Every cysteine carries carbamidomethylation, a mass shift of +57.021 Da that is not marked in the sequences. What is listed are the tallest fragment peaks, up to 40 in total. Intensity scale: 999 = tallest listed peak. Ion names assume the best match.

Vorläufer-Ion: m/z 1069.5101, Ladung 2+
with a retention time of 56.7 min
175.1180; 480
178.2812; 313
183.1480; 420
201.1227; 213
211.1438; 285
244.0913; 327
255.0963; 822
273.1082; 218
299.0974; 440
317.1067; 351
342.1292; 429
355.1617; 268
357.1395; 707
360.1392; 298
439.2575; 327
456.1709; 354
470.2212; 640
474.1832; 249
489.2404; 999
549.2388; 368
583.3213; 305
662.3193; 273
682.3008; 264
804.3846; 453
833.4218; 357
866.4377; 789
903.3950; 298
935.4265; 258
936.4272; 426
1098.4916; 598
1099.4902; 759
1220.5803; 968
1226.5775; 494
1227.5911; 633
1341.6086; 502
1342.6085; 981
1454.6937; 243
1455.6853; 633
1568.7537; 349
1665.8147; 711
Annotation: 175.1180 is y1 +R; 489.2404 is y4 +QGE; 804.3846 is y7 +SLD; 935.4265 is y8 +M; 1098.4916 is y9 +Y; 1226.5775 is y10 +K; 1341.6086 is y11 +D; 1454.6937 is y12 +L; 273.1082 is b2 +(ac)-TE; 360.1392 is b3 +S; 474.1832 is b4 +N; 255.0963 is b2-H2O; 342.1292 is b3-H2O; 456.1709 is b4-H2O; 439.2575 is int PLLD; 1099.4902 is y9 M+1; 1227.5911 is y10 M+1
Best candidate: (ac)-TESNPLLDKYMSLDQGER, high
Modifications: acetylation on the N-terminus; Monoisotopic mass: 2136.9997 Da; Explained intensity: 43%; Bond coverage: 11 of 17; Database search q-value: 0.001; Precursor neutral mass: 2137.006 Da; Order taken from the database: T1-E2, P5-L6, S12-D14, Q15-E17

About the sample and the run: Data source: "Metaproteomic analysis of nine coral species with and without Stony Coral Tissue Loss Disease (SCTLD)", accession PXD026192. Sample details: organism: Dichocoenia stokesii; material: coral nubbin (tissue with skeleton). Protein cleavage by trypsin. Note that the instrument was Orbitrap Fusion Lumos.